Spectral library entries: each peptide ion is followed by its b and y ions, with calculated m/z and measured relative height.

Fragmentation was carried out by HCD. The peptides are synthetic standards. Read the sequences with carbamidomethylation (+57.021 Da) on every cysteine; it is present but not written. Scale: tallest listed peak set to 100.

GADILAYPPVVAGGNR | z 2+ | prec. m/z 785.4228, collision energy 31
129.066/6.8 [b2]  175.119/13.6 [y1]  244.093/17.9 [b3]  289.162/0.1 [y2]  346.183/0.3 [y3]  357.177/14.4 [b4]
385.219/3.4 [y8++]  403.205/4.4 [y4]  433.746/14.4 [y9++]  470.261/7.9 [b5]  474.242/4.0 [y5]  541.298/18.3 [b6]
607.338/0.7 [y12++]  672.379/0.3 [y7]  704.361/2.4 [b7]  756.912/1.7 [y15++]  801.414/1.4 [b8]  866.484/100.0 [y9]
1029.548/43.3 [y10]  1100.585/24.5 [y11]  1213.669/11.2 [y12]  1224.662/0.3 [b13]  1326.753/1.3 [y13]

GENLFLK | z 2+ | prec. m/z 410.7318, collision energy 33
147.113/100.0 [y1]  187.071/51.2 [b2]  260.197/78.2 [y2]  301.114/14.3 [b3]  382.221/5.4 [y6++]  407.265/50.4 [y3]
520.349/18.9 [y4]  634.392/42.1 [y5]

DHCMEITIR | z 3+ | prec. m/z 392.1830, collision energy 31
127.050/0.7 [b2++]  144.605/0.3 [y2++]  175.119/100.0 [y1]  195.129/4.7 [y3++]  253.093/19.2 [b2]  288.203/35.1 [y2]
389.251/58.4 [y3]  413.124/40.3 [b3]  444.173/2.4 [b7++]  502.335/34.3 [y4]  544.164/19.9 [b4]  631.377/6.2 [y5]
673.207/25.5 [b5]

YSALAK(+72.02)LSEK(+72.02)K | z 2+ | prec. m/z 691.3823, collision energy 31
147.113/49.4 [y1]  251.103/31.8 [b2]  322.140/53.6 [b3]  347.229/56.8 [y2]  410.234/7.2 [b7++]  435.224/17.7 [b4]
438.755/2.1 [y6++]  474.274/13.7 [y7++]  476.271/30.1 [y3]  506.261/18.5 [b5]  530.816/4.1 [y8++]  563.304/66.4 [y4]
676.388/59.7 [y5]  706.377/8.5 [b6]  819.461/0.5 [b7]  876.504/58.0 [y6]  947.541/100.0 [y7]  1060.625/32.6 [y8]
1131.662/30.2 [y9]  1218.694/23.0 [y10]

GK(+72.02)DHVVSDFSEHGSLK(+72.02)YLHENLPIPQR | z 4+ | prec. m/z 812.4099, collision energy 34
175.119/15.2 [y1]  258.145/6.1 [b2]  303.178/1.9 [y2]  305.687/2.7 [y5++]  373.172/4.5 [b3]  400.230/32.2 [y3]
455.717/2.3 [b8++]  510.231/18.1 [b4]  513.314/3.8 [y4]  552.301/14.5 [y9++]  572.767/1.5 [b10++]  608.844/2.0 [y10++]
609.299/23.7 [b5]  610.367/100.0 [y5]  658.690/14.2 [y16+++]  690.375/3.2 [y11++]  701.704/1.5 [y17+++]  705.818/10.9 [b12++]
708.367/13.2 [b6]  723.451/15.9 [y6]  730.715/2.4 [y18+++]  734.329/6.9 [b13++]  761.034/8.4 [b19+++]  777.845/5.4 [b14++]
779.738/12.3 [y19+++]  790.433/5.0 [y12++]  795.400/5.8 [b7]  804.049/6.2 [b20+++]  834.387/5.6 [b15++]  837.494/37.4 [y7]
842.063/19.7 [b21+++]  846.975/2.8 [y13++]  847.091/3.6 [y21+++]  879.758/7.3 [b22+++]  880.114/19.5 [y22+++]  890.491/4.1 [y14++]
910.427/22.6 [b8]  912.108/2.0 [b23+++]  913.136/5.7 [y23+++]  919.002/27.5 [y15++]  934.445/24.5 [b16++]  958.823/3.1 [y24+++]
966.537/39.4 [y8]  987.531/11.3 [y16++]  997.165/2.6 [y25+++]  1015.976/18.8 [b17++]  1052.053/2.3 [y17++]  1057.495/10.4 [b9]
1072.518/14.1 [b18++]  1095.569/2.5 [y18++]  1103.596/24.1 [y9]  1141.048/2.0 [b19++]  1144.527/5.2 [b10]  1169.103/1.4 [y19++]
1216.680/9.6 [y10]  1262.591/1.6 [b21++]  1270.132/3.3 [y21++]  1273.570/15.6 [b11]  1319.667/5.0 [y22++]  1379.743/6.8 [y11]
1536.757/2.0 [b26++]

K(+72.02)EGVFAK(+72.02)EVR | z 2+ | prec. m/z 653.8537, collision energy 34
175.119/15.5 [y1]  274.187/11.7 [y2]  330.166/25.1 [b2]  387.187/25.7 [b3]  403.230/6.5 [y3]  411.229/1.4 [y6++]
486.256/4.7 [b4]  603.346/10.8 [y4]  633.324/1.2 [b5]  674.383/23.1 [y5]  704.361/1.8 [b6]  821.452/59.1 [y6]
920.520/9.7 [y7]  977.541/100.0 [y8]  1106.584/34.0 [y9]

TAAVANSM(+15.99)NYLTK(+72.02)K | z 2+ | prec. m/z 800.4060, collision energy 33
147.113/9.8 [y1]  173.092/63.4 [b2]  244.129/100.0 [b3]  343.198/14.7 [b4]  347.229/22.7 [y2]  414.235/2.6 [b5]
448.277/30.3 [y3]  561.361/16.4 [y4]  593.792/1.0 [y9++]  724.424/10.6 [y5]  838.467/14.6 [y6]  985.502/5.4 [y7]
1072.534/15.6 [y8]  1152.535/1.4 [b11]  1186.577/23.9 [y9]  1257.614/33.4 [y10]  1356.683/5.6 [y11]  1427.720/3.0 [y12]